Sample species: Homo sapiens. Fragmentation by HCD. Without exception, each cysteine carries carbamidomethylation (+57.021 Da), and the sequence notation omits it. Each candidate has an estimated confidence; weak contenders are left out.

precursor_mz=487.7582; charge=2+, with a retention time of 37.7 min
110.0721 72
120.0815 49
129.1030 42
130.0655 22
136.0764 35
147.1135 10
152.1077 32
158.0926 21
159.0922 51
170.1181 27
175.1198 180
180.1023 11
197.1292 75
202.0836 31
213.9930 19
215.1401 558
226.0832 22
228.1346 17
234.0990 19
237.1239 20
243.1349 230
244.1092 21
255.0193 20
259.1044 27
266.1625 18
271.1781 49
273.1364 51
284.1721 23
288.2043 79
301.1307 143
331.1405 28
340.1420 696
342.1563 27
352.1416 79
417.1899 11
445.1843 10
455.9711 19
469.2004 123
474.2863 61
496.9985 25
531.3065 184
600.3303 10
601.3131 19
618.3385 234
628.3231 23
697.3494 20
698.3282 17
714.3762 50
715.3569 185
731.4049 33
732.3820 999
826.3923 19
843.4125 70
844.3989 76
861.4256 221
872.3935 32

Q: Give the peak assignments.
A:
y1 +R: 175.1198
y2 +L: 288.2043
y3 +W: 474.2863
y4 +G: 531.3065
y5 +S: 618.3385
y6 +N: 732.3820
y7 +E: 861.4256
b2 +LE: 243.1349
y1-NH3: 158.0926
y2-NH3: 271.1781
y5-H2O: 600.3303
y5-NH3: 601.3131
y6-H2O: 714.3762
y6-NH3: 715.3569
y7-H2O: 843.4125
y7-NH3: 844.3989
a2: 215.1401
internal NS: 202.0836
internal GW: 244.1092
internal NSG: 259.1044
internal SGW: 331.1405
internal NSGW: 445.1843
immonium W: 159.0922

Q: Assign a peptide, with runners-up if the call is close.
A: LENSGWLR, probability 99%

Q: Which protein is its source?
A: Phosphatidylinositol-3-phosphate phosphatase MTMR7 (MTMR7, Q9Y216), residues 304 to 311.